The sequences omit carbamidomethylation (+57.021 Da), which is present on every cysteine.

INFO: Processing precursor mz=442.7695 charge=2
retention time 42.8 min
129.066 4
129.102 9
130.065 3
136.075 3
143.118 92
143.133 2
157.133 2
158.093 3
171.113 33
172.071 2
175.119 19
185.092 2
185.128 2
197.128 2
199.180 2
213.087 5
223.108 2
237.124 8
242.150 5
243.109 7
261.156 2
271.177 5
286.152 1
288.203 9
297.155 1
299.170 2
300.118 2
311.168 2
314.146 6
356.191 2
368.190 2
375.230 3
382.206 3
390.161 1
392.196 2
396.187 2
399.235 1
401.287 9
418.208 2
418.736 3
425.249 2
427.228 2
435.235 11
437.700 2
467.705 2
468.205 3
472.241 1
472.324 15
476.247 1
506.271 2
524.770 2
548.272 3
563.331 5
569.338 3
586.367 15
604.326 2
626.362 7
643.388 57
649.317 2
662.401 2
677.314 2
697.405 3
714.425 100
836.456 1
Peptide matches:
* GLAGNAILR - 99%
Modified residues: none | Molecular formula: C38H69N13O11 | Calculated monoisotopic mass: 883.5240 Da | Mass error: +0.6 ppm | Explained intensity: 79% | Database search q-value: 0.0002 | Protein's organism: Homo sapiens | Observed mass: 883.524 Da | Termini: one end was not made by the enzyme
What each peak is: 129.066 [int(AG)]; 143.118 [a2]; 157.133 [int(LA-CO)]; 158.093 [y1-NH3]; 171.113 [b2]; 172.071 [int(GN)]; 175.119 [y1]; 185.128 [int(LA)]; 242.150 [b3]; 243.109 [int(AGN)]; 271.177 [y2-NH3]; 288.203 [y2]; 299.170 [b4]; 314.146 [int(AGNA)]; 356.191 [int(LAGN)]; 396.187 [b5-NH3]; 401.287 [y3]; 472.324 [y4]; 569.338 [y5-NH3]; 586.367 [y5]; 626.362 [y6-NH3]; 643.388 [y6]; 697.405 [y7-NH3]; 714.425 [y7]

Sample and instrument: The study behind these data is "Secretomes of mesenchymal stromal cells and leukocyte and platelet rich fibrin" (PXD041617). Sample from Homo sapiens. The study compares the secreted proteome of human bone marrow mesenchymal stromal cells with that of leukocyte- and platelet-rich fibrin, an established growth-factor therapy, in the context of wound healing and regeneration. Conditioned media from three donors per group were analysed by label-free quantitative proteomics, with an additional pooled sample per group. Recorded for this sample: material: L-PRF conditioned medium; extract: conditioned medium, 3 kDa ultrafiltration. The enzyme used for digestion was trypsin. Fragment spectra were generated by HCD and measured on LTQ Orbitrap Elite.